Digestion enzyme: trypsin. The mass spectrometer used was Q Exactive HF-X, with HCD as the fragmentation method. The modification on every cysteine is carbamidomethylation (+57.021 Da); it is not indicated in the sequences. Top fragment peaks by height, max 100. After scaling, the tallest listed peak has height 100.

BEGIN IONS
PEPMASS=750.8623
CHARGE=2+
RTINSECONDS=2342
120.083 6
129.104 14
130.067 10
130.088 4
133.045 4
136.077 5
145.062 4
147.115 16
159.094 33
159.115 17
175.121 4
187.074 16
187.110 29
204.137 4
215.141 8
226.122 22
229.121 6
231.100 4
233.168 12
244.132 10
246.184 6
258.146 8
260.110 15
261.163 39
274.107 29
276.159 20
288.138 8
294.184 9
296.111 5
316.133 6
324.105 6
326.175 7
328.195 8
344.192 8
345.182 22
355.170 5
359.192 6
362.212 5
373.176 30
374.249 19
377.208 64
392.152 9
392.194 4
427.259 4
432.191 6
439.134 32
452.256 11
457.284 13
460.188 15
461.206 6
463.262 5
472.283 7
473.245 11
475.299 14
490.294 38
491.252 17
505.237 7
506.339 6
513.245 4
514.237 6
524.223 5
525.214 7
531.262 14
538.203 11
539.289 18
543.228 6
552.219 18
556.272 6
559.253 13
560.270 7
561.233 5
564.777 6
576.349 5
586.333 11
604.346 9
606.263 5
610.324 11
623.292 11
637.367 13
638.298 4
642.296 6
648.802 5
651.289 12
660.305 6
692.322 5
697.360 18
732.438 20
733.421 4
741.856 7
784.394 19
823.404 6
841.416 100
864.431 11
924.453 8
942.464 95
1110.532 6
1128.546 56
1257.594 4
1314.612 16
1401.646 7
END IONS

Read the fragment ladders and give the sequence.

The neutral mass calculated from the precursor m/z 750.8623 and charge 2+ is 1499.710 Da.

In the y series, reading runs from the C-terminus and begins at water plus a proton (19.018):
y1 147.115: +128.097 = K
y2 294.184: +147.069 = F
y4 452.256: +158.072 = a gap that fits A + S, or G + T (order open)
y5 539.289: +87.033 = S
y6 610.324: +71.035 = A
y7 697.360: +87.036 = S
y8 784.394: +87.034 = S
y9 841.416: +57.022 = G
y10 942.464: +101.048 = T
y11 1128.546: +186.082 = W
y12 1257.594: +129.048 = E
y13 1314.612: +57.018 = G
y14 1401.646: +87.034 = S
MH+ - last y ion: 99.07 = V

b ladder, read from the N-terminal end, beginning with a proton (1.007):
b2 187.110: +186.103 = a gap that fits S + V (order open)
b3 244.132: +57.022 = G
b4 373.176: +129.044 = E
b5 559.253: +186.077 = W
b6 660.305: +101.052 = T

So far the sequence reads VSGEWTGSSAS[gap 158.072]FK, with masses in place of the unread parts.

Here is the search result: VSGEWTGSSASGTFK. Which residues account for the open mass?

158.072 Da is GT, whose residues add up to 158.069.
Calculated mass 1499.689 Da; observed 1499.710 Da.

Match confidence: 0.99
What each peak is:
| m/z | ion |
|---|---|
| 147.115 | y1 |
| 294.184 | y2 |
| 452.256 | y4 |
| 539.289 | y5 |
| 610.324 | y6 |
| 697.360 | y7 |
| 784.394 | y8 |
| 841.416 | y9 |
| 942.464 | y10 |
| 1128.546 | y11 |
| 564.777 | y11^2 |
| 1257.594 | y12 |
| 1314.612 | y13 |
| 1401.646 | y14 |
| 187.110 | b2 |
| 244.132 | b3 |
| 373.176 | b4 |
| 559.253 | b5 |
| 660.305 | b6 |
| 129.104 | y1-H2O |
| 130.088 | y1-NH3 |
| 823.404 | y9-H2O |
| 924.453 | y10-H2O |
| 1110.532 | y11-H2O |
| 648.802 | y13-H2O^2 |
| 692.322 | y14-H2O^2 |
| 226.122 | b3-H2O |
| 642.296 | b6-H2O |
| 159.115 | a2 |
| 345.182 | a4 |
| 531.262 | a5 |
| 741.856 | precursor-H2O^2 |
| 145.062 | int. SG |
| 187.074 | int. GE |
| 274.107 | int. SGE |
| 288.138 | int. WT |
| 316.133 | int. EW |
| 432.191 | int. WTGS |
| 460.188 | int. SGEW |
| 120.083 | Imm-F |
| 159.094 | Imm-W |